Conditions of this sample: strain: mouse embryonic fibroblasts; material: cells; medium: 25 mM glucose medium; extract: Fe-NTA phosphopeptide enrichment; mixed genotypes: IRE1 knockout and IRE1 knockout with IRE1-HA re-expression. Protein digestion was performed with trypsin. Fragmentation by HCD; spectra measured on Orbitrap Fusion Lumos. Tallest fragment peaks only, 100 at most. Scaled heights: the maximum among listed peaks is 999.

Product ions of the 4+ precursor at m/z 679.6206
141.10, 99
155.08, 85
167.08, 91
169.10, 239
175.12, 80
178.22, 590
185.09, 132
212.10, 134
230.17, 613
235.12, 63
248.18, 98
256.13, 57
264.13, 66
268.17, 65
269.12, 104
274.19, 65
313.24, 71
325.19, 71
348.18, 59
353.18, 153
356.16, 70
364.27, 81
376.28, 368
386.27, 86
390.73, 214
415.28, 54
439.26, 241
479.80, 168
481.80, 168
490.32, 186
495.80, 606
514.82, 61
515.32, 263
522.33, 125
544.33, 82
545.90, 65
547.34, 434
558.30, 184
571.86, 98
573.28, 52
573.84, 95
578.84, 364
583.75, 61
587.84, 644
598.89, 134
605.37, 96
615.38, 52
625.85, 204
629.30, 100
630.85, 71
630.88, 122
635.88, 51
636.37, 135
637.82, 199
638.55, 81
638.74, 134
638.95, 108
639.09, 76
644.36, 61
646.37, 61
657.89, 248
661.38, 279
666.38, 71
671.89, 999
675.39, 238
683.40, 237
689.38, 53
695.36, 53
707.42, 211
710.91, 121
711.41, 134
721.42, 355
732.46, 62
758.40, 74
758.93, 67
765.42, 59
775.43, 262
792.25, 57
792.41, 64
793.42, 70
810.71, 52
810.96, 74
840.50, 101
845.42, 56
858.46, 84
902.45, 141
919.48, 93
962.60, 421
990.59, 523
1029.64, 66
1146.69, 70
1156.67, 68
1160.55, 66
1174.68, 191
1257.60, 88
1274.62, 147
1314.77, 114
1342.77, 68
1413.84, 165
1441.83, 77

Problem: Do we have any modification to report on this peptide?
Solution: Yep: a TMT 6/10/11-plex tag on the N-terminus and a TMT 6/10/11-plex tag on K24.

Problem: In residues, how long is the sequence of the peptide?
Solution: 24 residues.

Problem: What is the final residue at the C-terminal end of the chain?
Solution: That is lysine (K).

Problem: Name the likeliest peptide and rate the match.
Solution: [TMT6plex]-RPAEPPLPSPAVPGGGSGSNNGNK[TMT6plex]
Assignment confidence: 0.99
Next best: none

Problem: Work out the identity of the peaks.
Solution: {"141.10": "int PA-CO", "155.08": "int PG", "167.08": "int PS-H2O", "169.10": "int PA", "185.09": "int PS", "212.10": "int PGG", "230.17": "tag ion", "256.13": "int SPA", "268.17": "int PAV", "269.12": "int PGGG", "325.19": "int AVPG", "353.18": "int PSPA", "356.16": "int PGGGS", "376.28": "y1", "386.27": "b1", "390.73": "b5 2+", "439.26": "b6 2+", "490.32": "y2", "495.80": "b7 2+", "544.33": "b8 2+", "547.34": "y3", "578.84": "b9-H2O 2+", "587.84": "b9 2+", "629.30": "y12-NH3 2+", "636.37": "b10 2+", "637.82": "y12 2+", "644.36": "y4-NH3", "661.38": "y4", "666.38": "b4-NH3", "671.89": "b11 2+", "683.40": "b4", "721.42": "b12 2+", "758.40": "y5-NH3", "775.43": "y5", "845.42": "y6-NH3", "902.45": "y7-NH3", "919.48": "y7", "962.60": "a7", "990.59": "b7", "1146.69": "a9", "1156.67": "b9-H2O", "1160.55": "y11-NH3", "1174.68": "b9", "1257.60": "y12-NH3", "1274.62": "y12", "1314.77": "a11", "1342.77": "b11", "1413.84": "a12", "1441.83": "b12"}

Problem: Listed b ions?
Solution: b1, b4, b5, b6, b7, b8, b9, b10, b11 and b12.

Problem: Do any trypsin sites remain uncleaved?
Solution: None.

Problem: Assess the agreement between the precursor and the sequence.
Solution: A theoretical m/z of 679.6199 puts the error at +1.0 ppm.